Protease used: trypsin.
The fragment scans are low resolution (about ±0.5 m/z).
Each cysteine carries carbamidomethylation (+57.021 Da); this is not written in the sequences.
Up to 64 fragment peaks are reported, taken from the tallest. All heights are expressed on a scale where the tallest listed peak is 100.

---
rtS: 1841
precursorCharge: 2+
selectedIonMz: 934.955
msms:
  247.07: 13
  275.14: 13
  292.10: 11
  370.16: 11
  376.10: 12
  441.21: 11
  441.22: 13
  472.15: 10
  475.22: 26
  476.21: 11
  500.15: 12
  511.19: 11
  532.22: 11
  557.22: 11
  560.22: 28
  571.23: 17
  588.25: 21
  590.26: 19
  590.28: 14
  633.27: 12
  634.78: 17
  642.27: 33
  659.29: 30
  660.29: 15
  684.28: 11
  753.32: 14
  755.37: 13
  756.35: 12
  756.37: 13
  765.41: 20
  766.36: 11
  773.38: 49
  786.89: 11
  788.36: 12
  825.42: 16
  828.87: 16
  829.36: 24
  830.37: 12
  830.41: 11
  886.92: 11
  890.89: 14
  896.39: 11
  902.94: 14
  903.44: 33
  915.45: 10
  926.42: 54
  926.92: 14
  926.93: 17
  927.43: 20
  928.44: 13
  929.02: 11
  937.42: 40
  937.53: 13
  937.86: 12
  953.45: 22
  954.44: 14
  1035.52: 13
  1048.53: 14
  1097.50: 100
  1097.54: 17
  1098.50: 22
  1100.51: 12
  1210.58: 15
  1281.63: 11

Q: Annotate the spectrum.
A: 275.14 [y3]; 475.22 [y5]; 590.26 [y6]; 753.32 [y7]; 953.45 [y9]; 1097.50 [y11]; 1210.58 [y12]; 1281.63 [y13]; 828.87 [y16++]; 441.22 [b4]; 588.25 [b5]; 659.29 [b6]; 829.36 [b8]; 571.23 [b5-NH3]; 642.27 [b6-NH3]; 755.37 [b7-NH3]; 560.22 [a5]; 926.42 [prec-H2O++]; 476.21 [y5 isotope]; 660.29 [b6 isotope]; 830.37 [b8 isotope]; 954.44 [y9 isotope]

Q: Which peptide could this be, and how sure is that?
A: VLNNM(+15.99)AIGSSLYDEAGAK
Probability: 99%

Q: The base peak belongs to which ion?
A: The annotation at m/z 1097.50 is y11, which stands for the last 11 residues (GSSLYDEAGAK), charge 1+.

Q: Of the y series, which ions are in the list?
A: y3, y5, y6, y7, y9, y11, y12, y13 and y16.